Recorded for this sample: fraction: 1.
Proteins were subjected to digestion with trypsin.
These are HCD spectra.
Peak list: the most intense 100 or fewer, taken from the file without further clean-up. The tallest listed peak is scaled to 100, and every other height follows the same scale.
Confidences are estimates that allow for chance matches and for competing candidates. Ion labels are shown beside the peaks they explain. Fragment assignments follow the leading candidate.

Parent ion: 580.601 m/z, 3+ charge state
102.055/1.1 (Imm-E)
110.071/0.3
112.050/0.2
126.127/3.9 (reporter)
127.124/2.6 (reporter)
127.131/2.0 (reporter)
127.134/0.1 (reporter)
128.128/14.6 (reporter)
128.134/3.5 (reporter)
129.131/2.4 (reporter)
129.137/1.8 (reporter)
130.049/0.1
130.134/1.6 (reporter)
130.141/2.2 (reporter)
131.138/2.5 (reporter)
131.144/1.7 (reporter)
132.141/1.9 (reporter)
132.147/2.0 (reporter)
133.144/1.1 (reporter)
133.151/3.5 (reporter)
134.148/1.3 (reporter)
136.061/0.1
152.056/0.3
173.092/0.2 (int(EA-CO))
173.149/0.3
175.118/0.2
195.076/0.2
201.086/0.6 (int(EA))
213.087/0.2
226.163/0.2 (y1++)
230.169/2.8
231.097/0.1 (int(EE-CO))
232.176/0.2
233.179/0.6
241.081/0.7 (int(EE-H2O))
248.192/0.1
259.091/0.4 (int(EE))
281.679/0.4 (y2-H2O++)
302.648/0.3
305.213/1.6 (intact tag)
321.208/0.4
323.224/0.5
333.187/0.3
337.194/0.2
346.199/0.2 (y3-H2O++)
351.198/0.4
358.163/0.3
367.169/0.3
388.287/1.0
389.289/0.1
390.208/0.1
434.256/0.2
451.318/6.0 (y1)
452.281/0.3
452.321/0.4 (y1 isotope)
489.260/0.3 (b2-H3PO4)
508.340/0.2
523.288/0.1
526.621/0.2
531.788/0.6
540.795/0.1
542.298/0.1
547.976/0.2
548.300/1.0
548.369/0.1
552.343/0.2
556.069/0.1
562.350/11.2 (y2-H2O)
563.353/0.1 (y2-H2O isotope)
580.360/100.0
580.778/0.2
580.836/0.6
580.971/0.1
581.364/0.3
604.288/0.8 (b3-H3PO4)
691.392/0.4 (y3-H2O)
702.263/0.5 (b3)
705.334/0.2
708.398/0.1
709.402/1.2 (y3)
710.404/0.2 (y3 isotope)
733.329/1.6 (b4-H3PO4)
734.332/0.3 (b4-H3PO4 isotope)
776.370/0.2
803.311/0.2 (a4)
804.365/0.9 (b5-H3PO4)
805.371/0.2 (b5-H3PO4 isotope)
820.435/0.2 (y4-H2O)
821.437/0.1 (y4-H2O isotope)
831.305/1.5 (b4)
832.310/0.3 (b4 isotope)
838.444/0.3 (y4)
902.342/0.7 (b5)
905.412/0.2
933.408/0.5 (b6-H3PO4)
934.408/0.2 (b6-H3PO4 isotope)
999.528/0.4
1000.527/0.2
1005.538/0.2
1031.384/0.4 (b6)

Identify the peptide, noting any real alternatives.
(tmtpro)-S(ph)DDEAEEEK(tmtpro) [0.99]

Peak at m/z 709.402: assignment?
The m/z 709.402 peak is y3, meaning the last 3 residues (EEK), charge 1+.

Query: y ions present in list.
y1, y3 and y4.